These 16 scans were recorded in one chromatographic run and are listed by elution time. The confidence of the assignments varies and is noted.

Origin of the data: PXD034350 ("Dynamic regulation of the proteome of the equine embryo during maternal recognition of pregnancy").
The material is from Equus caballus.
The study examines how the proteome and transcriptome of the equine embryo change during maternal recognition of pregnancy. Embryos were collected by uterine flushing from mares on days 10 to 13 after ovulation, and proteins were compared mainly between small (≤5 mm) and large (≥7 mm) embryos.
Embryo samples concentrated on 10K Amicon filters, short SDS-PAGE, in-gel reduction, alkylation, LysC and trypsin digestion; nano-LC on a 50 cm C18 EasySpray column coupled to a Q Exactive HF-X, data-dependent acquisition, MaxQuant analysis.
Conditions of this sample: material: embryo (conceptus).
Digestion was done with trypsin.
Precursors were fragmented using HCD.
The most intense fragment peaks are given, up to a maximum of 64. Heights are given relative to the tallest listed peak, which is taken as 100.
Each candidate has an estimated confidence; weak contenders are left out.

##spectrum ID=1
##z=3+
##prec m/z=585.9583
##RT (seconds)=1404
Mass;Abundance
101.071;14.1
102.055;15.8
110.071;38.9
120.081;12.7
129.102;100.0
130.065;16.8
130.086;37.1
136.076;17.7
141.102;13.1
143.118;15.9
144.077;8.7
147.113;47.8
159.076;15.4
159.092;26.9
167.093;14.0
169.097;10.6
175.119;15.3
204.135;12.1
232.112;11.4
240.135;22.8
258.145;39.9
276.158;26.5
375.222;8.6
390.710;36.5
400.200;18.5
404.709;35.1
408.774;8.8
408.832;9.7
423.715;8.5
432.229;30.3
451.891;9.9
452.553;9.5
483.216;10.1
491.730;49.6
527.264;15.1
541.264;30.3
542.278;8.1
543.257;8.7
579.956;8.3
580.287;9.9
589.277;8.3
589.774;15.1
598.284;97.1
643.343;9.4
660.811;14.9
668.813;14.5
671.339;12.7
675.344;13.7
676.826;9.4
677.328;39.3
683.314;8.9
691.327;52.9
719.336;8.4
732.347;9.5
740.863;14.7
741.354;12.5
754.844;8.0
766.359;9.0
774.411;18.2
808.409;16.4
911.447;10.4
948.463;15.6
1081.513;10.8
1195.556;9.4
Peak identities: no ion series assigned
Likeliest peptide: not identified
Measured neutral mass: 1754.853 Da

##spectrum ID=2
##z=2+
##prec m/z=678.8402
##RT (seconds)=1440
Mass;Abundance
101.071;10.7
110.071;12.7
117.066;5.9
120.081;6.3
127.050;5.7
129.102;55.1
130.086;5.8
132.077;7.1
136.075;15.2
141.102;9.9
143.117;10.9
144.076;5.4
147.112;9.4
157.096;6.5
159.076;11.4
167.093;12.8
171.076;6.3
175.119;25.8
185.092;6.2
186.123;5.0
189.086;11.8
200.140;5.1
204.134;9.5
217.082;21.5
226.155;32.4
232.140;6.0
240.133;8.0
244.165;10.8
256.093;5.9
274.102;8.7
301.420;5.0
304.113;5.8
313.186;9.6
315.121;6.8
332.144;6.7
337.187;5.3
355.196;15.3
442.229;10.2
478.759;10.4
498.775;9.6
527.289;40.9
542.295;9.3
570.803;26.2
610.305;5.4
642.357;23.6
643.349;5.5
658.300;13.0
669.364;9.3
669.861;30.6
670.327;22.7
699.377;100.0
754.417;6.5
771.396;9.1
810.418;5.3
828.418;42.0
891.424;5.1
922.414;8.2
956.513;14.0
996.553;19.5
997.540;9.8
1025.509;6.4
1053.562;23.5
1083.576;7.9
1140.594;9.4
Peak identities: {"y1": 175.119, "y5": 699.377, "y6": 828.418, "y7": 956.513, "y7++": 478.759, "y8": 1053.562, "y8++": 527.289, "y9": 1140.594, "y9++": 570.803, "b2": 217.082, "b3": 304.113, "b6": 658.300, "y6-H2O": 810.418, "a2": 189.086, "parent-NH3++": 670.327, "internal-SP-CO": 157.096, "internal-SP": 185.092, "internal-PK": 226.155, "internal-SPK": 313.186, "internal-PKE-H2O": 337.187, "internal-PKE": 355.196, "internal-ESPK": 442.229, "imm(Q)": 101.071}
Likeliest peptide: SESPKEPE[Carbamidomethyl]QLR
Confidence in the match: 0.70
Lower-ranked matches: none found
Measured neutral mass: 1355.666 Da

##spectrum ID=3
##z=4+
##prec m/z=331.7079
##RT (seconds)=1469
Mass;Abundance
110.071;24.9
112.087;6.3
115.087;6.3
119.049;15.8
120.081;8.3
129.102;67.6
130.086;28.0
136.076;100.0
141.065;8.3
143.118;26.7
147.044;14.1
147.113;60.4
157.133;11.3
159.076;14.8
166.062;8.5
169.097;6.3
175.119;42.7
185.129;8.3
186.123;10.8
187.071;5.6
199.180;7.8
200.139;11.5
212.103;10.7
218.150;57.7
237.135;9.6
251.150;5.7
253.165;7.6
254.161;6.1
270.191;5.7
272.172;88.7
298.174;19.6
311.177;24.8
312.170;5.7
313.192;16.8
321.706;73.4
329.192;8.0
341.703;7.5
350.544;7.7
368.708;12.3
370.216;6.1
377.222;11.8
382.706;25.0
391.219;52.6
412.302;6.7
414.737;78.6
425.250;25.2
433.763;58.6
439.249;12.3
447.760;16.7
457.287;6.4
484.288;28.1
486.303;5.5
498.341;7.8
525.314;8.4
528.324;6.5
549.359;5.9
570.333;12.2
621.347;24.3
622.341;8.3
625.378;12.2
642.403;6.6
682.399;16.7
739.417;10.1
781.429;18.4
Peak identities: {"y1": 147.113, "y2": 218.150, "b2": 270.191, "b4": 570.333, "b6": 781.429, "b6++": 391.219, "b7++": 447.760, "y1-H2O": 129.102, "y1-NH3": 130.086, "y2-H2O": 200.139, "b2-NH3": 253.165, "b6-NH3++": 382.706, "b7-NH3++": 439.249, "imm(R-NH3)": 112.087}
Likeliest peptide: LRKD[Carbamidomethyl]PNIVIAK
Confidence in the match: 0.50
Lower-ranked matches: LRK[Carbamidomethyl]DPNIVIAK (0.20); [Carbamidomethyl]-LRKDPNIVIAK (0.05)
Same sequence; the site is what is uncertain.
Measured neutral mass: 1322.802 Da

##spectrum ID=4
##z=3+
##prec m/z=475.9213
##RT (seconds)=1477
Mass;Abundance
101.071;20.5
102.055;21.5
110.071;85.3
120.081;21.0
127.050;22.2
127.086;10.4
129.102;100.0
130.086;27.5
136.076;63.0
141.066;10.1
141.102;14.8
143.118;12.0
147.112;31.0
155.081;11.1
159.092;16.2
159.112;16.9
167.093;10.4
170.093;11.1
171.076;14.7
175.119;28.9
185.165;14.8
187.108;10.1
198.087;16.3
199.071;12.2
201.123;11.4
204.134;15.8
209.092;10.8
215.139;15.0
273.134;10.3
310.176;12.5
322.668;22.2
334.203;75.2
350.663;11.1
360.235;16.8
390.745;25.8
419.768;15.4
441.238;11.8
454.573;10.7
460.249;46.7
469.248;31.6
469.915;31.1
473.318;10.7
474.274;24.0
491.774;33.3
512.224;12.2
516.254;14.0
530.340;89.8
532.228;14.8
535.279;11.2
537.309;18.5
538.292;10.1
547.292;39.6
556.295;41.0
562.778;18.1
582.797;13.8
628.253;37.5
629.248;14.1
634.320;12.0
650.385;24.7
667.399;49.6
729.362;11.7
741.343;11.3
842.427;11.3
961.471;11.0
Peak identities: no ion series assigned
Likeliest peptide: no reliable match
Measured neutral mass: 1424.742 Da

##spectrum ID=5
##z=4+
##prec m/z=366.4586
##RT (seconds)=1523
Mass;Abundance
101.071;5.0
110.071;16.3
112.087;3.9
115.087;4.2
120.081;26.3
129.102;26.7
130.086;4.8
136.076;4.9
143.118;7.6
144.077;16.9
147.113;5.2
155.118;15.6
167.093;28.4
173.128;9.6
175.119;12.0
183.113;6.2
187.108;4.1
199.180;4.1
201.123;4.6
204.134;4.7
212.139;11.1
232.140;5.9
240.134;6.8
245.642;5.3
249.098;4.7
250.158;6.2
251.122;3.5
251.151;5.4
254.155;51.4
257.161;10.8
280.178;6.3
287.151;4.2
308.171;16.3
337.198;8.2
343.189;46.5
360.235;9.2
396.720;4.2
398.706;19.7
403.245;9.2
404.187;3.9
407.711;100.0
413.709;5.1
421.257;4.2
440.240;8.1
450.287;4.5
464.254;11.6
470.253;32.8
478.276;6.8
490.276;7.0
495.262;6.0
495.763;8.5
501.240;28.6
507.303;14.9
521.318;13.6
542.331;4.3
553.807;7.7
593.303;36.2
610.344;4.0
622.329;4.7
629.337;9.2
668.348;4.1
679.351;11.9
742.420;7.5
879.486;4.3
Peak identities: {"y1": 175.119, "y3": 404.187, "y4": 501.240, "y4++": 251.122, "y5": 629.337, "y6": 742.420, "y7": 879.486, "y7++": 440.240, "y9++": 553.807, "y10++": 610.344, "y8-H2O++": 495.262, "y8-NH3++": 495.763, "b10-H2O++": 521.318, "a2": 129.102, "internal-LVQH": 478.276, "internal-QHLK": 507.303, "imm(Q)": 101.071, "imm(H)": 110.071, "imm(R-NH3)": 112.087}
Likeliest peptide: VGSLVQHLKPGD[Carbamidomethyl]R
Confidence in the match: 0.70
Lower-ranked matches: none found
Measured neutral mass: 1461.805 Da

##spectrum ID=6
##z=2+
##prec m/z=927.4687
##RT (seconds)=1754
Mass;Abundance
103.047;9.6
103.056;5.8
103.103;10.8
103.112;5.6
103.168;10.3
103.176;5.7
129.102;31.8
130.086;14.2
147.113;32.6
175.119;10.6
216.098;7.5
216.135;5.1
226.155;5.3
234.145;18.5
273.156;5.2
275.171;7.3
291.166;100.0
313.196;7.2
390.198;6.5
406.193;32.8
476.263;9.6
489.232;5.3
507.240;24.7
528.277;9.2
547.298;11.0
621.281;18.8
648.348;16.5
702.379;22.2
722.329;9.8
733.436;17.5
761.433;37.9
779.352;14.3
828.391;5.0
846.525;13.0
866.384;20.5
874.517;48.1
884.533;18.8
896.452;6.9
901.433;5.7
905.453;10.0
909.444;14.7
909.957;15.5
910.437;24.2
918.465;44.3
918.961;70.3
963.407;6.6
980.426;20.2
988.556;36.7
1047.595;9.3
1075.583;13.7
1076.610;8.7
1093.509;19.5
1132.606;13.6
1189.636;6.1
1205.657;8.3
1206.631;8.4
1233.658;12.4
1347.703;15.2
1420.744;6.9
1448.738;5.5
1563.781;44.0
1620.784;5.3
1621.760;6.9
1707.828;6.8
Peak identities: {"y1": 147.113, "y2": 234.145, "y3": 291.166, "y4": 406.193, "y5": 507.240, "y6": 621.281, "y7": 722.329, "y8": 779.352, "y9": 866.384, "y10": 980.426, "y11": 1093.509, "b2": 313.196, "b3": 476.263, "b4": 547.298, "b5": 648.348, "b6": 761.433, "b7": 874.517, "b8": 988.556, "b9": 1075.583, "b10": 1132.606, "b11": 1233.658, "b12": 1347.703, "b13": 1448.738, "b14": 1563.781, "b15": 1620.784, "b16": 1707.828, "y1-H2O": 129.102, "y1-NH3": 130.086, "y2-H2O": 216.135, "y3-H2O": 273.156, "y5-H2O": 489.232, "y10-NH3": 963.407, "a6": 733.436, "a9": 1047.595, "a11": 1205.657, "a13": 1420.744, "parent-H2O++": 918.465, "parent-NH3++": 918.961, "internal-TN": 216.098}
Likeliest peptide: [Carbamidomethyl]-RVYATILNSGTNTDGSK
Confidence in the match: 0.60
Lower-ranked matches: none found
Measured neutral mass: 1852.923 Da

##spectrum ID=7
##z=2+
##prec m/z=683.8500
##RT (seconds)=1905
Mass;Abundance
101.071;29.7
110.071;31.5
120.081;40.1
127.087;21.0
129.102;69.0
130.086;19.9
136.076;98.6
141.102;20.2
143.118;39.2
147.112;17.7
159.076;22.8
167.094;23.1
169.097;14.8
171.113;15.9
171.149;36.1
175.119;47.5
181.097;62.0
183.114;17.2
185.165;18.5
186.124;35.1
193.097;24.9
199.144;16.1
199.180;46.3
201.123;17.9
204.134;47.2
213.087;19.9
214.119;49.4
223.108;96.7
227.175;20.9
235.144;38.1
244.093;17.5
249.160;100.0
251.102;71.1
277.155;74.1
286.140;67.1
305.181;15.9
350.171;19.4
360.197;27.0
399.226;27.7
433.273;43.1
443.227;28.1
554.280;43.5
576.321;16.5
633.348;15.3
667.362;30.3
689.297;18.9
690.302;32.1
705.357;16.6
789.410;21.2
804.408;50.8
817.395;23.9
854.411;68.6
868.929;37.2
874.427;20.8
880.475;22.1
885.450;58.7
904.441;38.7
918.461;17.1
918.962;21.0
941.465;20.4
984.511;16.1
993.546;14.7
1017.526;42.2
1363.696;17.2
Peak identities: {"y1": 147.112, "y3": 305.181, "y7": 789.410, "y8": 904.441, "y9": 1017.526, "b2": 251.102, "b3": 350.171, "y1-H2O": 129.102, "y1-NH3": 130.086, "y2-NH3": 201.123, "a2": 223.108, "imm(Y)": 136.076}
Likeliest peptide: SYVLDND[Carbamidomethyl]VVSAK
Confidence in the match: 0.35
Lower-ranked matches: none found
Measured neutral mass: 1365.685 Da

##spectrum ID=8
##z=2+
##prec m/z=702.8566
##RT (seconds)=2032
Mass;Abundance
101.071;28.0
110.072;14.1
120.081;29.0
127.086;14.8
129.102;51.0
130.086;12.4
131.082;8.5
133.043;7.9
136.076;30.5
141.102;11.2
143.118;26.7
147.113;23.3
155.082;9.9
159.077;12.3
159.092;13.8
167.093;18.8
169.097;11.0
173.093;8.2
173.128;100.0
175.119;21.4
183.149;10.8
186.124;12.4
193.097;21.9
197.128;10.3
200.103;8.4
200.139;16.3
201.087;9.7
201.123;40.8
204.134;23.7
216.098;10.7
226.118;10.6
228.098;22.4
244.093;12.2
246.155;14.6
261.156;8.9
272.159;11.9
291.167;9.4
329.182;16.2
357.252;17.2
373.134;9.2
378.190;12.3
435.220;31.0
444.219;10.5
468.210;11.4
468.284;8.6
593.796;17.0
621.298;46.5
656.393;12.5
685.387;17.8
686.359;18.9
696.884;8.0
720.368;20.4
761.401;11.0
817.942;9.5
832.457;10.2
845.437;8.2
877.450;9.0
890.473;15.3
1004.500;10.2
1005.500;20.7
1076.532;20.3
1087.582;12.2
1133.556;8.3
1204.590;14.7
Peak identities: {"y1": 147.113, "y3": 357.252, "y6": 685.387, "y7": 832.457, "y8": 1004.500, "y9": 1133.556, "y10": 1204.590, "b2": 201.123, "b3": 272.159, "y1-H2O": 129.102, "y1-NH3": 130.086, "y4-NH3": 468.284, "y10-H2O++": 593.796, "a2": 173.128, "internal-AED[Carbamidomethyl]": 373.134, "imm(Q)": 101.071, "imm(F)": 120.081}
Likeliest peptide: SLAED[Carbamidomethyl]FAEQPIK
Confidence in the match: 0.70
Lower-ranked matches: none found
Measured neutral mass: 1403.699 Da

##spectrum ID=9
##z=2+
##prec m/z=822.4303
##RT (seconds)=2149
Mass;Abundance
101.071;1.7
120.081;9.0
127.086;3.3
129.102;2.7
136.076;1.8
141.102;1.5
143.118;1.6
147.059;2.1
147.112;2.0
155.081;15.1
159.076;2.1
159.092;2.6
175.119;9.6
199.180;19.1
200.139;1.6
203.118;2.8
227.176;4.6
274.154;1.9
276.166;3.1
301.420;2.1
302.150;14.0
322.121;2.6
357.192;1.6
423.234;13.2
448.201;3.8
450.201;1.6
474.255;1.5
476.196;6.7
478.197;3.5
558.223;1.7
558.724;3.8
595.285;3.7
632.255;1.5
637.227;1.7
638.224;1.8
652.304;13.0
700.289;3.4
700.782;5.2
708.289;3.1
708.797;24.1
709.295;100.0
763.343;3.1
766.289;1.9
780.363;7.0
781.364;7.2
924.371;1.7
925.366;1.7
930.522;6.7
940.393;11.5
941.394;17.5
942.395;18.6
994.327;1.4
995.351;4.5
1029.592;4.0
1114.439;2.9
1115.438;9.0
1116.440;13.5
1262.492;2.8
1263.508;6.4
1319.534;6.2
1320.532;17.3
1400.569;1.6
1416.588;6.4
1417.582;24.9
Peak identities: {"y1": 175.119, "y8": 930.522, "y9": 1029.592, "imm(Q)": 101.071}
Likeliest peptide: [Carbamidomethyl]-DAQDKVTELEVALR
Confidence in the match: 0.20
Lower-ranked matches: DAQD[Carbamidomethyl]KVTELEVALR (0.10); D[Carbamidomethyl]AQDKVTELEVALR (0.05)
Same sequence; the site is what is uncertain.
Measured neutral mass: 1642.846 Da

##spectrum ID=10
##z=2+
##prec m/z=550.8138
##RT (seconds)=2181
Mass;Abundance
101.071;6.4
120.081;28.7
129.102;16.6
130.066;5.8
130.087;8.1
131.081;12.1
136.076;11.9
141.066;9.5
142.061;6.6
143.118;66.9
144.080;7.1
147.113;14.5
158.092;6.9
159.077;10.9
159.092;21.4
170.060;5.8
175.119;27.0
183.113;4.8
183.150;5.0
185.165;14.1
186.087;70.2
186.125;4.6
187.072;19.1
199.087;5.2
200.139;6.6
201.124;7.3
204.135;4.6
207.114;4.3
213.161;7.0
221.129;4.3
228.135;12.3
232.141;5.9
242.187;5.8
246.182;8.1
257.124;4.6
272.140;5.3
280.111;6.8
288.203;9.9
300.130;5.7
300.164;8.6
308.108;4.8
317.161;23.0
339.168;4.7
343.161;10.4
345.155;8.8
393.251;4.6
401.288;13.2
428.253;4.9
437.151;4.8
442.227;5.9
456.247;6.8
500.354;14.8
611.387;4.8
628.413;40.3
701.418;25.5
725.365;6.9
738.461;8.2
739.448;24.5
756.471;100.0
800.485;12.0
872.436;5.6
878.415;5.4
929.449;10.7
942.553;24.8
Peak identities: {"y1": 175.119, "y2": 288.203, "y3": 401.288, "y4": 500.354, "y5": 628.413, "y6": 756.471, "y7": 942.553, "b1": 159.077, "b2": 345.155, "y1-NH3": 158.092, "y5-NH3": 611.387, "y6-NH3": 739.448, "a1": 131.081, "a2": 317.161, "imm(Q)": 101.071, "imm(W)": 159.092}
Likeliest peptide: [Carbamidomethyl]-TWQQVLLR
Confidence in the match: 0.80
Lower-ranked matches: none found
Measured neutral mass: 1099.613 Da

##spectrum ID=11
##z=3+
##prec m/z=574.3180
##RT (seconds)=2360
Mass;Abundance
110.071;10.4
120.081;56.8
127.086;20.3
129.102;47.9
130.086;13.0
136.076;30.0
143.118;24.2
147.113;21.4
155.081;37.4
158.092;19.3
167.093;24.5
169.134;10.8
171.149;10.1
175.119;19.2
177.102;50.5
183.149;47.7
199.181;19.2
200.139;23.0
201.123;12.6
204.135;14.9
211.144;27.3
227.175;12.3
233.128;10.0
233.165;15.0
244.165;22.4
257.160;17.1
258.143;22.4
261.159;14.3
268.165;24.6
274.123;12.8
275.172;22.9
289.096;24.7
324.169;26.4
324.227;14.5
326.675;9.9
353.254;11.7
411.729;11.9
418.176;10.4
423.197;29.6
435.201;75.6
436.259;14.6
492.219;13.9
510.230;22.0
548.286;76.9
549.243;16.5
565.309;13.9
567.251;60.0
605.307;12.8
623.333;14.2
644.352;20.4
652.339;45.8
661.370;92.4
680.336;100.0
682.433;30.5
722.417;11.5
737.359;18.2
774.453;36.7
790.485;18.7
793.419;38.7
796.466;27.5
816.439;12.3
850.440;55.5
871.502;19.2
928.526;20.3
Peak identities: {"y1": 147.113, "y2": 275.172, "y3": 435.201, "y4": 548.286, "y5": 661.370, "y6": 774.453, "y7": 871.502, "y7++": 436.259, "y8": 928.526, "b3": 423.197, "b4": 510.230, "b5": 567.251, "b6": 680.336, "b7": 793.419, "b8": 850.440, "y1-H2O": 129.102, "y1-NH3": 130.086, "y2-H2O": 257.160, "y3-NH3": 418.176, "b4-H2O": 492.219, "b5-H2O": 549.243, "a2": 258.143, "a6": 652.339, "internal-GP-CO": 127.086, "internal-GP": 155.081, "internal-PL-CO": 183.149, "internal-LI-CO": 199.181, "internal-PL": 211.144, "internal-LI": 227.175, "internal-IGP": 268.165, "internal-IC[Carbamidomethyl]": 274.123, "internal-C[Carbamidomethyl]Q": 289.096, "internal-PLL": 324.227, "imm(H)": 110.071}
Likeliest peptide: [Carbamidomethyl]-DIHSGLIGPLLIC[Carbamidomethyl]QK
Confidence in the match: 0.40
Lower-ranked matches: DIH[Carbamidomethyl]SGLIGPLLIC[Carbamidomethyl]QK (0.20); D[Carbamidomethyl]IHSGLIGPLLIC[Carbamidomethyl]QK (0.10)
Same sequence; the site is what is uncertain.
Measured neutral mass: 1719.932 Da

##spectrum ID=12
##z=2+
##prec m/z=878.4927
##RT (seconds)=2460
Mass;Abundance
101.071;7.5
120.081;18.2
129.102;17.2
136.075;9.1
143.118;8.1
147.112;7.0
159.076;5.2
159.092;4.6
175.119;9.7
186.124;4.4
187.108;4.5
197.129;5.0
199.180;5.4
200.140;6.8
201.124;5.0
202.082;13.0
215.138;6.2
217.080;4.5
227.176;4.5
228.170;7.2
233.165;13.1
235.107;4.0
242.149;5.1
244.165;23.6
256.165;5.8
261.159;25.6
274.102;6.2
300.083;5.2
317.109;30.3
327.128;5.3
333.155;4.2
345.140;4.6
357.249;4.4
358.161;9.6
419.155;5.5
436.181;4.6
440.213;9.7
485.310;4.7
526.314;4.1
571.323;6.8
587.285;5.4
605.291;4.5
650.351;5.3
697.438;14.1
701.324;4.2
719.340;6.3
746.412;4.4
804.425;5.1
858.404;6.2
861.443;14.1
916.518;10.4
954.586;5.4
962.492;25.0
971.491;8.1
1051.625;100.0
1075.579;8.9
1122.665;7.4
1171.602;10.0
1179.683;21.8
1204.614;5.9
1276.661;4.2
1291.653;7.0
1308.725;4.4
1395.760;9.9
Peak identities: {"y1": 175.119, "y7": 697.438, "y11": 1051.625, "y11++": 526.314, "y12": 1122.665, "y13": 1179.683, "y14": 1308.725, "y15": 1395.760, "b2": 261.159, "a2": 233.165, "internal-LAA": 256.165, "internal-SEG": 274.102, "internal-SEGA": 345.140, "imm(F)": 120.081}
Likeliest peptide: LFVSEGAPGSLPVLAAAR at M+1
Confidence in the match: 0.99
Lower-ranked matches: none found
Mods: none | Matched intensity: 39% | Bond coverage: 8 of 17 | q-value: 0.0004 | Measured neutral mass: 1754.971 Da (M+1 peak)

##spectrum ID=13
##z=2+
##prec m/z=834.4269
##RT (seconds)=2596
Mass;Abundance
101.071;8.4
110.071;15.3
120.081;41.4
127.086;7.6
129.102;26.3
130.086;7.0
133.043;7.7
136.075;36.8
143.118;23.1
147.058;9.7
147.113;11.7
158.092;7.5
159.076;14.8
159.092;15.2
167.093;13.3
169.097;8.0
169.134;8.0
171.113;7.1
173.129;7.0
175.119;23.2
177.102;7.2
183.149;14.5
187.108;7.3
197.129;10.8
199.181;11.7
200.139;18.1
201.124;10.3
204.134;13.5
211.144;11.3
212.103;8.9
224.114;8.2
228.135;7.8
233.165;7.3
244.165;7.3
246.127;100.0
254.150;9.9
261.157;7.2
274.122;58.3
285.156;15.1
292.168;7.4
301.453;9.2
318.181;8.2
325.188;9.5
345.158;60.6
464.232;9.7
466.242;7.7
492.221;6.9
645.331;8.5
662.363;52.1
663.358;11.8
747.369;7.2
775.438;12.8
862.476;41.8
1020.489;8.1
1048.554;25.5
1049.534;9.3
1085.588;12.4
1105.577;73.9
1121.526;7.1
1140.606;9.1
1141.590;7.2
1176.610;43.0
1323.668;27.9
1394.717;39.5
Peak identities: {"y1": 175.119, "y3": 466.242, "y5": 662.363, "y6": 775.438, "y7": 862.476, "y8": 1048.554, "y9": 1105.577, "y10": 1176.610, "y11": 1323.668, "y12": 1394.717, "b2": 274.122, "b3": 345.158, "b4": 492.221, "y1-NH3": 158.092, "y5-NH3": 645.331, "a1": 147.058, "a2": 246.127, "a4": 464.232, "internal-VA-CO": 143.118, "internal-PV-CO": 169.134, "internal-VA": 171.113, "internal-SL-CO": 173.129, "internal-LP-CO": 183.149, "internal-PV": 197.129, "internal-VQ-CO": 200.139, "internal-SL": 201.124, "internal-LP": 211.144, "internal-VQ": 228.135, "internal-VAF": 318.181, "internal-PVQ": 325.188, "imm(Q)": 101.071, "imm(F)": 120.081, "imm(Y)": 136.075, "imm(W)": 159.092}
Likeliest peptide: [Carbamyl]-MVAFAGWSLPVQYR
Confidence in the match: 0.80
Lower-ranked matches: none found
Measured neutral mass: 1666.839 Da

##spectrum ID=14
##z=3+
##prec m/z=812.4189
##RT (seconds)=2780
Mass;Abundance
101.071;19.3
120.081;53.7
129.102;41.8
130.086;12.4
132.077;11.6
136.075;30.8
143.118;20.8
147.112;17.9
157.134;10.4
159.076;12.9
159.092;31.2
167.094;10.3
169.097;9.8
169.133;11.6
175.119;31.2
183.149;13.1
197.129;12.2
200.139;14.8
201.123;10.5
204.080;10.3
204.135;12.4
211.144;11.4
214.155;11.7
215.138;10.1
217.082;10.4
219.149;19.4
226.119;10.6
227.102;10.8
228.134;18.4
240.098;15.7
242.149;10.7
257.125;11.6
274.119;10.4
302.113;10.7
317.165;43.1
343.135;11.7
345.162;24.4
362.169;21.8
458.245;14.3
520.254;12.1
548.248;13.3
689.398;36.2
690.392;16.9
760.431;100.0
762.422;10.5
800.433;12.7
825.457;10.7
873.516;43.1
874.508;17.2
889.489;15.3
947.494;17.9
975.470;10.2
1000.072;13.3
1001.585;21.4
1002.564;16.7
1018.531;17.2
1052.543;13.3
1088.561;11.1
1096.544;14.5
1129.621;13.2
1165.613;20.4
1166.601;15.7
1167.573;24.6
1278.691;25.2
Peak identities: {"y1": 175.119, "y6": 689.398, "y7": 760.431, "y8": 873.516, "y9": 1001.585, "y10": 1129.621, "y20++": 1167.573, "b3": 362.169, "b4": 548.248, "b8": 975.470, "b9": 1088.561, "a2": 219.149, "a4": 520.254, "imm(Q)": 101.071, "imm(F)": 120.081, "imm(W)": 159.092}
Likeliest peptide: VFDWIEANLSEQQIASNTLVR at M+2
Confidence in the match: 0.98
Lower-ranked matches: none found
Mods: none | Matched intensity: 39% | Bond coverage: 11 of 20 | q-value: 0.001 | Measured neutral mass: 2434.235 Da (M+2 peak)

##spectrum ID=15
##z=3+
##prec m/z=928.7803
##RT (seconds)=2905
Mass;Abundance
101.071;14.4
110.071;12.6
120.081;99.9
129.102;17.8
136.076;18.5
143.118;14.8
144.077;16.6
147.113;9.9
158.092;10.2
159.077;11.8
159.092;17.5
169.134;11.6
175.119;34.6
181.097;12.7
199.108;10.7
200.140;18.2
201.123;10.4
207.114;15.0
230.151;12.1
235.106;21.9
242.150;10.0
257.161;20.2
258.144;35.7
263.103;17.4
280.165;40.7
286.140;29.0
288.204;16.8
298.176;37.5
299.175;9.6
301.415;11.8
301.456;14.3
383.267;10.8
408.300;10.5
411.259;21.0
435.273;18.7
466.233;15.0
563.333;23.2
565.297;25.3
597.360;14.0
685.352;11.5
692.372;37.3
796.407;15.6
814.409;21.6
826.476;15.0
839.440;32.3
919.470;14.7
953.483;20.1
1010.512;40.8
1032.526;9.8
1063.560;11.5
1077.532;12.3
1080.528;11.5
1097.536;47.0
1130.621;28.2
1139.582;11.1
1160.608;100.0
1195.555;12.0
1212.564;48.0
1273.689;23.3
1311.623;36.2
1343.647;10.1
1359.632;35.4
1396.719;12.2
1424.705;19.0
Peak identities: {"y1": 175.119, "y2": 288.204, "y3": 435.273, "y4": 563.333, "y5": 692.372, "y6": 839.440, "y7": 953.483, "y9": 1097.536, "y10": 1212.564, "y11": 1359.632, "b2": 235.106, "b7": 814.409, "b10": 1139.582, "b12": 1311.623, "b13": 1424.705, "y1-NH3": 158.092, "a2": 207.114, "a13": 1396.719, "internal-SL": 201.123, "internal-FD": 263.103, "internal-DGI": 286.140, "imm(Q)": 101.071, "imm(H)": 110.071, "imm(F)": 120.081}
Likeliest peptide: FSLDLTHPVEDGIFDSGNFEQFLR at M+1
Confidence in the match: 0.99
Lower-ranked matches: none found
Mods: none | Matched intensity: 46% | Bond coverage: 14 of 23 | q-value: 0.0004 | Measured neutral mass: 2783.319 Da (M+1 peak)

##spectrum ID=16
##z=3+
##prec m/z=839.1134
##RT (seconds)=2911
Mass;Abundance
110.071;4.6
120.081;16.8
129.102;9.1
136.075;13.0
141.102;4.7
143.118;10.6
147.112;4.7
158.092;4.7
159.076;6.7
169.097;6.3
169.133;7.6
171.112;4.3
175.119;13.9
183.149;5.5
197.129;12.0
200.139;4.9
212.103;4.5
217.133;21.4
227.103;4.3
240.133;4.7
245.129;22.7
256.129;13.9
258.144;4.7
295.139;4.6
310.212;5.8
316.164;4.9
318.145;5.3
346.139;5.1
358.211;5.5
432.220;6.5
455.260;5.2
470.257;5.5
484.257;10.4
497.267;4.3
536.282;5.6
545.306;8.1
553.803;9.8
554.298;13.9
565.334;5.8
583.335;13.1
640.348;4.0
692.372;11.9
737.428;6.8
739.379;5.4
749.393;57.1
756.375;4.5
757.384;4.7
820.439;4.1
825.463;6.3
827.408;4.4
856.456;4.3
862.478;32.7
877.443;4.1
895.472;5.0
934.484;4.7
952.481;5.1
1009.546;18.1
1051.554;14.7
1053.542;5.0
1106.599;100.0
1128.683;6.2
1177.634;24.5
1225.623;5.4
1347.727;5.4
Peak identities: no ion series assigned
Likeliest peptide: none found
Measured neutral mass: 2514.318 Da